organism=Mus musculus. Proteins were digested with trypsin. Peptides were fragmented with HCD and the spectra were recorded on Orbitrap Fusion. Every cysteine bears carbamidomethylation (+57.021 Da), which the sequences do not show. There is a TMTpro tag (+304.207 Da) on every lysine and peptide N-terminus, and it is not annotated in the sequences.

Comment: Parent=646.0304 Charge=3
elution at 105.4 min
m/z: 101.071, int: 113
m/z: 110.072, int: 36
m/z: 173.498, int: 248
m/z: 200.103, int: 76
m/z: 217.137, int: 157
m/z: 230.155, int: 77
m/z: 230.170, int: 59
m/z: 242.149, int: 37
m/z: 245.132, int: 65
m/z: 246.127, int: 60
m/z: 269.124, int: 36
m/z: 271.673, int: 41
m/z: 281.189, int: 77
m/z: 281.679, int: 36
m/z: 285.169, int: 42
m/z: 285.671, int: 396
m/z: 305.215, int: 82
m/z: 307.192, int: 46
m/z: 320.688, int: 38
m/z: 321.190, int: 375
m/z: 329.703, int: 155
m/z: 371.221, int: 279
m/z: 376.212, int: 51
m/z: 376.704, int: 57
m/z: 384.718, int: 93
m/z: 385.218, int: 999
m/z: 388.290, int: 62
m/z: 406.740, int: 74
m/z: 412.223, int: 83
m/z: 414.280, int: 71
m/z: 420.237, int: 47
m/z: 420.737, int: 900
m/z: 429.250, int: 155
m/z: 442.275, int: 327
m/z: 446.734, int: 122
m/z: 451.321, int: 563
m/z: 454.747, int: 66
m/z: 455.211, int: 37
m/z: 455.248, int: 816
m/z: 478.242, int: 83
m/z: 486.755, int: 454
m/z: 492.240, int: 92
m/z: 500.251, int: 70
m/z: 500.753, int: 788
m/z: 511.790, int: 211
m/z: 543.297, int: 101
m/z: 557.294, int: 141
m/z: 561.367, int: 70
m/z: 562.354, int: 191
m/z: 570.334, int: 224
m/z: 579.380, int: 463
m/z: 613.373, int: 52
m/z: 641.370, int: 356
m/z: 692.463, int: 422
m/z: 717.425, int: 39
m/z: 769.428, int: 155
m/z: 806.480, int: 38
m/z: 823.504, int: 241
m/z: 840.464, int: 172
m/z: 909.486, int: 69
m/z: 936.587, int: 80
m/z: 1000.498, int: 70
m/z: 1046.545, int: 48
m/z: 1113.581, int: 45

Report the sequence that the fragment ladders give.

The precursor at m/z 646.0304, charge 3+, has a neutral mass of 1935.069 Da.

y ions in order from the C-terminus, measured from water plus a proton (19.018):
y1 451.321: +432.303 = K(+304.21)
y2 579.380: +128.059 = Q
y3 692.463: +113.083 = L/I
y4 823.504: +131.041 = M
y5 936.587: +113.083 = L/I
Step from the last y ion to MH+: 999.49 = residues left unassigned

The b ions, taken from the N-terminus, build up from a proton (1.007):
b1 442.275: +441.268 = H with the terminal +304.21
b2 570.334: +128.059 = Q
b3 641.370: +71.036 = A
b4 769.428: +128.058 = Q
b5 840.464: +71.036 = A
b6 1000.498: +160.034 = C(+57.02)
b7 1113.581: +113.083 = L/I

Result: HQAQACLMLQK, 1935.068 Da (calculated). Note that the steps do not separate L from I.

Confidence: 99%
Fragment ions: immonium Q 101.071, immonium H 110.072, int QA 200.103, int LM-CO 217.137, int LQ 242.149, int LM 245.132, y2-NH3 2+ 281.679, b2 2+ 285.671, cleaved tag 305.215, b3 2+ 321.190, b4-H2O 2+ 376.212, b4-NH3 2+ 376.704, b4 2+ 385.218, b5-NH3 2+ 412.223, a1 414.280, b5 2+ 420.737, b1 442.275, y1 451.321, b6-NH3 2+ 492.240, b6 2+ 500.753, b7 2+ 557.294, y2-H2O 561.367, y2-NH3 562.354, b2 570.334, y2 579.380, a3 613.373, b3 641.370, y3 692.463, b4 769.428, y4-NH3 806.480, y4 823.504, b5 840.464, y5 936.587, b6 1000.498, b7 1113.581